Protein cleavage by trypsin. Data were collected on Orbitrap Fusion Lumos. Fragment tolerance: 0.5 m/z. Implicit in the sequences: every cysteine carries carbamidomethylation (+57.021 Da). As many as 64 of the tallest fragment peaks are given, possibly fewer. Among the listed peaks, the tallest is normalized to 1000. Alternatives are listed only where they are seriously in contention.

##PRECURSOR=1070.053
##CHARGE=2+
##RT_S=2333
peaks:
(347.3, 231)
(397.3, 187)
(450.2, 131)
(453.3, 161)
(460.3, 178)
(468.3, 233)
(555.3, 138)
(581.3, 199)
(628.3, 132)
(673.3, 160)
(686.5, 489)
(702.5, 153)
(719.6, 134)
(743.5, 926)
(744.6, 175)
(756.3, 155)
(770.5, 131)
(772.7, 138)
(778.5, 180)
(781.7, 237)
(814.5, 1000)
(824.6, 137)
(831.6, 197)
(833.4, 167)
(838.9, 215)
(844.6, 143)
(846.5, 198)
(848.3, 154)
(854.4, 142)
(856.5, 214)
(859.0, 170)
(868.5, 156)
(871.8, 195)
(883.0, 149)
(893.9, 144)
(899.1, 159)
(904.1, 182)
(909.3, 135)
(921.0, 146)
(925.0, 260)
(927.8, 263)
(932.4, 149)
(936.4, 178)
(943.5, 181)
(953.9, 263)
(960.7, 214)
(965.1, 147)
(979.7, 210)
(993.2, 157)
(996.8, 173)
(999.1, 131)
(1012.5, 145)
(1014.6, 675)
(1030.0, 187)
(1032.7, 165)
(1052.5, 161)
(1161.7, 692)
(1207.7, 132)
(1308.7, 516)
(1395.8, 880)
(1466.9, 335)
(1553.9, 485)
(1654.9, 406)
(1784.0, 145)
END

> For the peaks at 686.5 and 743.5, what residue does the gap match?
A residue mass of 57.0, that of glycine (G), matches the observed gap of 57.0.

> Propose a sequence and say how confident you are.
AVANETSASFFSIAGPEIISK - confident, 99%

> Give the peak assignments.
[(347.3, "y3"), (460.3, "y4"), (468.3, "b5-NH3"), (673.3, "b7"), (686.5, "y6"), (743.5, "y7"), (744.6, "y7 isotope"), (814.5, "y8"), (1014.6, "y10"), (1161.7, "y11"), (1308.7, "y12"), (1395.8, "y13"), (1466.9, "y14"), (1553.9, "y15"), (1654.9, "y16"), (1784.0, "y17")]

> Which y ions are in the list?
y3, y4, y6, y7, y8, y10, y11, y12, y13, y14, y15, y16 and y17.